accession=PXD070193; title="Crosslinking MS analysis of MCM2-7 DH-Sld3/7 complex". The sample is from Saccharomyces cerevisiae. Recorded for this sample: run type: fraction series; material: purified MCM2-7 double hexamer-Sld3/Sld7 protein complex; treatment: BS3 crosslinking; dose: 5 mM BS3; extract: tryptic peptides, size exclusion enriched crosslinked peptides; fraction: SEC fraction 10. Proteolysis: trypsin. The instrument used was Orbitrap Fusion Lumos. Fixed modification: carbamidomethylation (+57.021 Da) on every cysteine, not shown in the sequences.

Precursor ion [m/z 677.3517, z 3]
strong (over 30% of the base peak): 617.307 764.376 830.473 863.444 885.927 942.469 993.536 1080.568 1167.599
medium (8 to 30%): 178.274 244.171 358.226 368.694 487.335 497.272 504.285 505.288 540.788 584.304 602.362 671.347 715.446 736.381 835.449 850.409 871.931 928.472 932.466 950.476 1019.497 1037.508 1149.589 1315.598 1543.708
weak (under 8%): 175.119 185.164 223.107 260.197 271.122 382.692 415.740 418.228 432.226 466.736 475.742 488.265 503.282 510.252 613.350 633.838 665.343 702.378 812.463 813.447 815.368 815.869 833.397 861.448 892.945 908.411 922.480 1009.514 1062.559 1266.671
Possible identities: {"MRLSEFVSSYDLDRAIK": "firm"}
Modifications: none; Formula: C89H144N24O28S; Matched intensity: 81%; Bond coverage: 13 of 16; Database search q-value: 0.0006; Organism: Saccharomyces cerevisiae; Order taken from the database: M1-S4
Peak annotations: 244.171 -> y4^2; 260.197 -> y2; 271.122 -> b2-17; 358.226 -> y6^2; 382.692 -> b6^2; 415.740 -> y7^2; 432.226 -> b7^2; 466.736 -> b8-18^2; 475.742 -> b8^2; 487.335 -> y4; 488.265 -> b4; 497.272 -> y8^2; 510.252 -> b9-18^2; 540.788 -> y9^2; 584.304 -> y10^2; 602.362 -> y5; 617.307 -> b5; 633.838 -> y11^2; 671.347 -> p-18^3; 715.446 -> y6; 736.381 -> a6; 764.376 -> b6; 812.463 -> y7-18; 813.447 -> y7-17; 830.473 -> y7; 835.449 -> a7; 850.409 -> b14^2; 863.444 -> b7; 885.927 -> b15^2; 922.480 -> a8; 932.466 -> b8-18; 942.469 -> b16^2; 950.476 -> b8; 993.536 -> y8; 1009.514 -> a9; 1019.497 -> b9-18; 1037.508 -> b9; 1062.559 -> y9-18; 1080.568 -> y9; 1149.589 -> y10-18; 1167.599 -> y10; 1266.671 -> y11; 1315.598 -> b11; 1543.708 -> b13